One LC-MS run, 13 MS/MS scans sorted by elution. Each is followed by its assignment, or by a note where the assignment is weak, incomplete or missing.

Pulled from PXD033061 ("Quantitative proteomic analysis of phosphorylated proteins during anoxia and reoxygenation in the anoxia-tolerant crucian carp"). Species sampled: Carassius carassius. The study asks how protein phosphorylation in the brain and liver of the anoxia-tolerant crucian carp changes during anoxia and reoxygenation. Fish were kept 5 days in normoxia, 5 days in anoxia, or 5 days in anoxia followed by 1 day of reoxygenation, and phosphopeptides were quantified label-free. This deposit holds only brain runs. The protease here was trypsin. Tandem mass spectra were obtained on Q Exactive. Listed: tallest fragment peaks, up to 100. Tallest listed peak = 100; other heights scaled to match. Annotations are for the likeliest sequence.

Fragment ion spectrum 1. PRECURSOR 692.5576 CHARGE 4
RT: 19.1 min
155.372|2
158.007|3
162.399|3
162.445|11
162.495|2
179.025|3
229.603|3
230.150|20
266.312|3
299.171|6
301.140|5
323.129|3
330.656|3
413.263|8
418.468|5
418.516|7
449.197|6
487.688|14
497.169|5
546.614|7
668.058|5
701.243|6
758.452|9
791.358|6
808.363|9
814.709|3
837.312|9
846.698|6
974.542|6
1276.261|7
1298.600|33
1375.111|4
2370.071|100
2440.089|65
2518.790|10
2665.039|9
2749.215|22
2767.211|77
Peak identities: b2 230.150 | b3-H3PO4 299.171 | y3 449.197 | y8^2 487.688 | prec-H3PO4^4 668.058 | b8 808.363 | y7 837.312 | y24^3 846.698 | y24-H3PO4 2440.089 | prec 2767.211
Best match: TKS[Phospho]PGLSGGERPSSVSSVHSEGDC[Carbamidomethyl]NR (50%)

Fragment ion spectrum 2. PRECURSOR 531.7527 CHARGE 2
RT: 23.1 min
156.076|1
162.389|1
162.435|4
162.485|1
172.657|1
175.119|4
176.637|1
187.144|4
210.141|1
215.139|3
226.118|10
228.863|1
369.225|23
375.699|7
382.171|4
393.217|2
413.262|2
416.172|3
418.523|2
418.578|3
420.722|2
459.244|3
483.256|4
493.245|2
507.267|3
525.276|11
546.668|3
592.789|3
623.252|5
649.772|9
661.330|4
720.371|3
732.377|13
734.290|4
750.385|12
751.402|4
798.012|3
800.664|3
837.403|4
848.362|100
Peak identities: y1 175.119 | a2 187.144 | b2 215.139 | internal PQ 226.118 | y3 369.225 | y7-H3PO4^2 375.699 | y7-NH3^2 416.172 | y5-H3PO4 525.276 | y5 623.252 | y6-NH3 734.290 | y7-H3PO4 750.385 | y7 848.362
Best match: LTPQSS[Phospho]PPR (75%); else LTPQS[Phospho]SPPR (20%)
The peaks do not settle the modification site.

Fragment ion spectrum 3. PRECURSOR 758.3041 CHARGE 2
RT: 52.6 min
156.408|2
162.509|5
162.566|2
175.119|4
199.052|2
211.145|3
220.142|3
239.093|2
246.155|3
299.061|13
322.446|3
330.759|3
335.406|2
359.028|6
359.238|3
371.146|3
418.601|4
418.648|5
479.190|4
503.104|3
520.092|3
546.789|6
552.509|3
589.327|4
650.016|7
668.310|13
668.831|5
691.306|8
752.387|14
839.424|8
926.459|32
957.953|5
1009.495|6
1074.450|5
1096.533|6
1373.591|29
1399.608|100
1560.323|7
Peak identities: y1 175.119 | y2 246.155 | y3 359.238 | y5 589.327 | y6 752.387 | y7 839.424 | y8 926.459 | y9-CH4SO 1009.495
Best match: STSS[Phospho]M[Oxidation]SSYTELAR (30%); else S[Phospho]TSSM[Oxidation]SSYTELAR (30%); else STS[Phospho]SM[Oxidation]SSYTELAR (20%); else ST[Phospho]SSM[Oxidation]SSYTELAR (20%)
The peaks do not settle the modification site.
Protein match: Protein-serine/threonine kinase (LOC113081119, A0A6P6NIM7)

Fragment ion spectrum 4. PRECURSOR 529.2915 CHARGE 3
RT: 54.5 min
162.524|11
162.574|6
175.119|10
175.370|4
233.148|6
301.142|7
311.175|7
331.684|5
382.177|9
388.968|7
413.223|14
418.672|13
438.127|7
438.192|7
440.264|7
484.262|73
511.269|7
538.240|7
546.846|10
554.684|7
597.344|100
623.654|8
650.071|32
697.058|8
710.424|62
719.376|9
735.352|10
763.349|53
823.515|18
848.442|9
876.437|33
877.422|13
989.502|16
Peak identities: y1 175.119 | b6^2 382.177 | y3 413.223 | b4-H3PO4 440.264 | y4 484.262 | b4 538.240 | y5 597.344 | y6 710.424 | a6 735.352 | b6 763.349 | y7 823.515 | a7 848.442 | b7 876.437 | b8 989.502
Best match: IRTS[Phospho]PQLLLATHR (85%); else IRT[Phospho]SPQLLLATHR (15%)
The peaks do not settle the modification site.
Precursor error: +1.6 ppm
Intensity explained: 71%

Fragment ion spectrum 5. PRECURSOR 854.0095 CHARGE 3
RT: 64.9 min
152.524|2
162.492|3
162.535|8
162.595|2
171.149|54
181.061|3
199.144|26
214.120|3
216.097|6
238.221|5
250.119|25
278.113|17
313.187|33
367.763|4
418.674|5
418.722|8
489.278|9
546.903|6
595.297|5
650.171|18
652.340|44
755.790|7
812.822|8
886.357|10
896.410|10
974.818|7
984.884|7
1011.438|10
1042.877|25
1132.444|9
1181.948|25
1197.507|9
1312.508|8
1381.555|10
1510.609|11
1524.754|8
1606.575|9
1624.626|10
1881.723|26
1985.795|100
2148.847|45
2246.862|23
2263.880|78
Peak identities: a2 171.149 | b2 199.144 | internal VN 214.120 | internal SQ 216.097 | internal NY-CO 250.119 | internal NY 278.113 | b3 313.187 | y4 489.278 | y5 652.340 | y14-H3PO4^2 812.822 | y15-H3PO4^2 886.357 | y7 896.410 | y8 1011.438 | y17^2 1042.877 | y19-H3PO4^2 1132.444 | y10 1197.507 | y12-H3PO4 1381.555 | y13-H3PO4 1510.609 | y14-H3PO4 1624.626 | y19-H3PO4 2263.880
Best match: VVNYSQFNES[Phospho]DDADEDYGREK (99%)
Precursor error: -0.3 ppm
Intensity explained: 55%

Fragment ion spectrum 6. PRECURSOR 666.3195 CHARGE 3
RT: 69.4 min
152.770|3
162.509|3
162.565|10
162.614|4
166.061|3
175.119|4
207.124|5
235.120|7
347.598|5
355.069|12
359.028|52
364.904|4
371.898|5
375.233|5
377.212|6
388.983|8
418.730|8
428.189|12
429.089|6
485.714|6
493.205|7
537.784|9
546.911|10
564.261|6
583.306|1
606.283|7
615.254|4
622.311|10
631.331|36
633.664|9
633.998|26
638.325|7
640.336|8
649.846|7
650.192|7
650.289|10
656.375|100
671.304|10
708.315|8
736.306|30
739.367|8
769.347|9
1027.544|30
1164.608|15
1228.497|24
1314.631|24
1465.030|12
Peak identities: y1 175.119 | internal PH-CO 207.124 | internal PH 235.120 | y3 375.233 | b4-H3PO4 428.189 | b8^2 485.714 | internal PHEE 493.205 | b11-H3PO4^2 622.311 | y11^2 631.331 | prec-H3PO4^3 633.664 | b6-H3PO4 638.325 | y6 656.375 | b11^2 671.304 | a6 708.315 | b6 736.306 | y9 1027.544 | y10 1164.608 | b10 1228.497
Best match: SRDS[Phospho]PIPHEELPSPLSR (85%); else S[Phospho]RDSPIPHEELPSPLSR (15%)
The peaks do not settle the modification site.
Precursor error: -2.4 ppm
Intensity explained: 54%

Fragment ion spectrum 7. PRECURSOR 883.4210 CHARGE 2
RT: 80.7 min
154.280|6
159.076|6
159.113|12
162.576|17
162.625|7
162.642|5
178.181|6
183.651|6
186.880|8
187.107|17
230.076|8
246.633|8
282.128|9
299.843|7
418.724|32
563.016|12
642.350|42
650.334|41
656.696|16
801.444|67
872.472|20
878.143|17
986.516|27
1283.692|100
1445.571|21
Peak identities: internal AS 159.076 | a2 159.113 | b2 187.107 | y13^2 642.350 | y8 801.444 | y10 986.516 | y13 1283.692
Best match: SVS[Phospho]EPSINAPASALSQK (75%); else S[Phospho]VSEPSINAPASALSQK (15%)
The peaks do not settle the modification site.
Protein match: MICAL-like protein 1 isoform X1 (LOC113049906, A0A6P6KBC7)

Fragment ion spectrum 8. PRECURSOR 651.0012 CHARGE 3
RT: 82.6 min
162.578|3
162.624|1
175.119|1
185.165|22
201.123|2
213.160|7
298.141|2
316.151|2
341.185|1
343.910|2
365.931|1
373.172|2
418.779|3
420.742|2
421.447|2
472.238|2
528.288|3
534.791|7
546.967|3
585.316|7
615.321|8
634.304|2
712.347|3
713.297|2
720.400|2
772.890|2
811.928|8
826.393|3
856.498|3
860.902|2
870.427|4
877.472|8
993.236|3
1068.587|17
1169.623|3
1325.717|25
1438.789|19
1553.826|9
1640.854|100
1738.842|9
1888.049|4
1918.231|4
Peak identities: y1 175.119 | a2 185.165 | internal LS 201.123 | b2 213.160 | internal LSD-H2O 298.141 | internal LSD 316.151 | internal SDLG 373.172 | y5-H2O 528.288 | y10-H3PO4^2 534.791 | b6 585.316 | y6-H3PO4 615.321 | y11^2 634.304 | y13^2 712.347 | y6 713.297 | y7 826.393 | y8-H3PO4 856.498 | y16-H2O^2 860.902 | y17-H3PO4^2 877.472 | y10-H3PO4 1068.587 | y11-H3PO4 1169.623 | y13-H3PO4 1325.717 | y14-H3PO4 1438.789 | y15-H3PO4 1553.826 | y16-H3PO4 1640.854 | y16 1738.842
Best match: VLSDLGVTPDKLS[Phospho]GSVQR (50%); else VLSDLGVTPDKLSGS[Phospho]VQR (45%)
The peaks do not settle the modification site.

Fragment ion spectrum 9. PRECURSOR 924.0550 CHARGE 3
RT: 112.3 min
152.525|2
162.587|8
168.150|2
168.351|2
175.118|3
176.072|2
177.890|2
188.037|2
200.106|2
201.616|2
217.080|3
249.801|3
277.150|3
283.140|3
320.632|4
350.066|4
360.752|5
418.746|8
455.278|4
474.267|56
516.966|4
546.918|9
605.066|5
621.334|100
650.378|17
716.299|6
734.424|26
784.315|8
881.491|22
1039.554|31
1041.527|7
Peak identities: y1 175.118 | internal TD 217.080 | y4 474.267 | y5 621.334 | y6 734.424 | b8-H3PO4 784.315 | y7 881.491 | y9 1039.554
Best match: [Gln->pyro-Glu]-QGSKDS[Phospho]TDGSTNSNSSDGTFIFPTTR (20%); else [Gln->pyro-Glu]-QGS[Phospho]KDSTDGSTNSNSSDGTFIFPTTR (20%); else [Gln->pyro-Glu]-QGSKDSTDGSTNSNS[Phospho]SDGTFIFPTTR (10%); else [Gln->pyro-Glu]-QGSKDSTDGSTNSNSS[Phospho]DGTFIFPTTR (10%)
The peaks do not settle the modification site.

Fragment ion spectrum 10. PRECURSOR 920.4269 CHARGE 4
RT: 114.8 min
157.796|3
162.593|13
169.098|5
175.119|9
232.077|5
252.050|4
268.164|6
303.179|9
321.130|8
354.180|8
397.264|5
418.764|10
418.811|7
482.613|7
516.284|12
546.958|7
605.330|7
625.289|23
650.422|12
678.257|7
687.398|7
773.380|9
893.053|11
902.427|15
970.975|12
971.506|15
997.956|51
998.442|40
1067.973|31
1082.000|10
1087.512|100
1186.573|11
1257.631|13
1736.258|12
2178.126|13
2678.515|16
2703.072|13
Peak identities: internal PA 169.098 | y1 175.119 | internal C[Carbamidomethyl]A 232.077 | internal PAV 268.164 | y2 303.179 | y4 516.284 | y6 773.380 | y7 902.427 | b16^2 997.956 | b18^2 1082.000 | y9 1087.512 | y10 1186.573 | y11 1257.631
Best match: DRLDKEWEALC[Carbamidomethyl]SYQAEPAVC[Carbamidomethyl]AVGQEEQNVQR (90%)
Precursor error: -1.5 ppm
Intensity explained: 47%
Protein match: LOW QUALITY PROTEIN: receptor-type tyrosine-protein phosphatase N2 (LOC113106141, A0AC58RKR6)

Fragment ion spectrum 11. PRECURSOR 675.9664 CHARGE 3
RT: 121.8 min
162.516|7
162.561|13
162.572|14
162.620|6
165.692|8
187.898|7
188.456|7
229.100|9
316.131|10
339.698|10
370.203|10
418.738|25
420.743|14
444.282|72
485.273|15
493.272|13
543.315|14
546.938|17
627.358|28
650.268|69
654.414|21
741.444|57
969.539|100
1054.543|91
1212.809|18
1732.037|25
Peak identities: internal PMS 316.131 | y4 444.282 | y9^2 485.273 | y6 654.414 | y7 741.444 | y9 969.539
Best match: S[Phospho]SSFGSSSSYPMSPIPSIK (10%); else SS[Phospho]SFGSSSSYPMSPIPSIK (10%); else SSS[Phospho]FGSSSSYPMSPIPSIK (10%); else SSSFGS[Phospho]SSSYPMSPIPSIK (5%)
The peaks do not settle the modification site.

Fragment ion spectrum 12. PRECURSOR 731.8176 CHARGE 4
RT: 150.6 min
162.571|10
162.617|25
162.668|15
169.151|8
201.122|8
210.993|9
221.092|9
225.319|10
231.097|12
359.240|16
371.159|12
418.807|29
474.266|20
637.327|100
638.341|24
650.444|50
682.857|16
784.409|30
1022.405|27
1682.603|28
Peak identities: internal SL 201.122 | y3 359.240 | y4 474.266 | y5 637.327 | b18^2 1022.405
Best match: S[Phospho]ASDIKSLGS[Phospho]PSHLSWDDPFYDIAR (10%); else SASDIKSLGS[Phospho]PSHLS[Phospho]WDDPFYDIAR (5%); else SAS[Phospho]DIKSLGS[Phospho]PSHLSWDDPFYDIAR (5%); else SASDIKSLGS[Phospho]PS[Phospho]HLSWDDPFYDIAR (5%)
The peaks do not settle the modification site.

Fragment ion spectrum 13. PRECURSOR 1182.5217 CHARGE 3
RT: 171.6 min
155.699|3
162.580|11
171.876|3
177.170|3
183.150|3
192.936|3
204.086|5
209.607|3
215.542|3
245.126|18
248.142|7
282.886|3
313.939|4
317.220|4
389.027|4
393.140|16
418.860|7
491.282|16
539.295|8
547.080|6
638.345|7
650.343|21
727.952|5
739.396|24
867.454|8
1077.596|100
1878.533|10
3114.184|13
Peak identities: y3 317.220 | b3 393.140 | y5 491.282 | y10^2 539.295 | y6 638.345 | y7 739.396 | y8 867.454 | y10 1077.596
Best match: YNDLLTLDDLENLTS[Phospho]DQS[Phospho]EEPLQTFSSGLK (15%); else YNDLLT[Phospho]LDDLENLTSDQS[Phospho]EEPLQTFSSGLK (15%); else YNDLLT[Phospho]LDDLENLTS[Phospho]DQSEEPLQTFSSGLK (10%); else YNDLLTLDDLENLT[Phospho]SDQS[Phospho]EEPLQTFSSGLK (10%)
The peaks do not settle the modification site.